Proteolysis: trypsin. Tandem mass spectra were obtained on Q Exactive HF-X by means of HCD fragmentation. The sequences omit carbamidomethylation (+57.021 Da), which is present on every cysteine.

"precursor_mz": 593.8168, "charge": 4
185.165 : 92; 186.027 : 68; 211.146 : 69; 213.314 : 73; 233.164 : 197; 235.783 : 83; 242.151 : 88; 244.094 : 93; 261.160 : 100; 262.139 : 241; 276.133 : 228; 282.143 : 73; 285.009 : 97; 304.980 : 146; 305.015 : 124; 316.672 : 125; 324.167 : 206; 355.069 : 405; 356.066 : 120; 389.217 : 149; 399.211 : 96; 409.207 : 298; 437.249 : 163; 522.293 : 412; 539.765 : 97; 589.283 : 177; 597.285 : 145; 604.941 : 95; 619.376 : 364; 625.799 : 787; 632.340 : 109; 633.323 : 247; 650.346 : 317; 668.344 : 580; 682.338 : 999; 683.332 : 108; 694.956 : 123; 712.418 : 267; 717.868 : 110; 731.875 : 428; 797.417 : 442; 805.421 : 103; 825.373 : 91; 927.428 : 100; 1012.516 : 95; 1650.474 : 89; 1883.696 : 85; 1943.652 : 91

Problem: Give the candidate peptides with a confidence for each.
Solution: VSHLYNNLHDGIVLFQLFDK (confidence 99%)

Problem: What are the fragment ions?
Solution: 233.164 LF-CO internal | 242.151 QL internal | 261.160 LF internal | 262.139 y2 | 276.133 FQ internal | 316.672 y5-H2O²⁺ | 324.167 b3 | 389.217 LFQ internal | 399.211 y6²⁺ | 409.207 y3 | 437.249 b4 | 522.293 y4 | 539.765 b9²⁺ | 597.285 b10²⁺ | 625.799 b11²⁺ | 632.340 y5-H2O | 633.323 y5-NH3 | 650.346 y5 | 682.338 b12²⁺ | 731.875 b13²⁺ | 797.417 y6

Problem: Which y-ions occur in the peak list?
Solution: y2, y3, y4, y5 and y6.

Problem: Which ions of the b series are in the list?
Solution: b3, b4, b9, b10, b11, b12 and b13.

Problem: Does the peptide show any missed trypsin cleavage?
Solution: None.